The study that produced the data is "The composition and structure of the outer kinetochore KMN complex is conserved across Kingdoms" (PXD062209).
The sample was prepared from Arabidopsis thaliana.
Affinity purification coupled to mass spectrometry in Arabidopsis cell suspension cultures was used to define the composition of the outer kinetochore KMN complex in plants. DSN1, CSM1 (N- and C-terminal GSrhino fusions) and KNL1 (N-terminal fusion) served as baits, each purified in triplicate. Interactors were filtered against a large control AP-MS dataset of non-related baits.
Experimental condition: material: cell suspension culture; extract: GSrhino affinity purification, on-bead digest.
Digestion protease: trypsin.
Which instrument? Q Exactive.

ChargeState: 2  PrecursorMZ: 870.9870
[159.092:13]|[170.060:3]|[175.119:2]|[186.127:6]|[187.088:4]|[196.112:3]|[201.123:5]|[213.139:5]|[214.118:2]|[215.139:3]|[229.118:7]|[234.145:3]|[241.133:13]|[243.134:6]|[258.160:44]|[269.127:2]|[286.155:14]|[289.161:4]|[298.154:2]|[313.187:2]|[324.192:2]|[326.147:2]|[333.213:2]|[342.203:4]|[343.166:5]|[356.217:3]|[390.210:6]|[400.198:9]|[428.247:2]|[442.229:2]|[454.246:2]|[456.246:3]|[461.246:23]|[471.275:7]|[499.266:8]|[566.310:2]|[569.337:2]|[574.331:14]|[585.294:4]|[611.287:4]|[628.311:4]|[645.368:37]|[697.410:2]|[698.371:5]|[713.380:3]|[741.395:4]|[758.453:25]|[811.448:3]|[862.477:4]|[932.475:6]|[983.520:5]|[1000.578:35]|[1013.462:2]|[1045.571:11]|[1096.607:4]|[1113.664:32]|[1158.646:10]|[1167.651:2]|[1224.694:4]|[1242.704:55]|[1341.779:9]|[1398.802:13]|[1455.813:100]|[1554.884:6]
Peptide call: WVGGVELELIAIATGGR (99%)
Share of listed intensity explained: 82%; Bonds covered: 14 of 16; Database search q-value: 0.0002
Marked peaks: 159.09 [immonium W]; 175.12 [y(1)]; 201.12 [VE-CO internal]; 214.12 [VGG internal]; 215.14 [EL-CO internal]; 229.12 [VE internal]; 243.13 [EL internal]; 258.16 [a(2)]; 286.16 [b(2)]; 289.16 [y(3)]; 313.19 [VGGV internal]; 324.19 [VEL-H2O internal]; 342.20 [VEL internal]; 356.22 [LEL internal]; 390.21 [y(4)]; 400.20 [b(4)]; 461.25 [y(5)]; 471.28 [a(5)]; 499.27 [b(5)]; 574.33 [y(6)]; 628.31 [b(6)]; 645.37 [y(7)]; 741.40 [b(7)]; 758.45 [y(8)]; 862.48 [precursor-NH3++]; 983.52 [b(9)]; 1000.58 [y(10)]; 1096.61 [b(10)]; 1113.66 [y(11)]; 1167.65 [b(11)]; 1224.69 [y(12)-H2O]; 1242.70 [y(12)]; 1341.78 [y(13)]; 1398.80 [y(14)]; 1455.81 [y(15)]; 1554.88 [y(16)]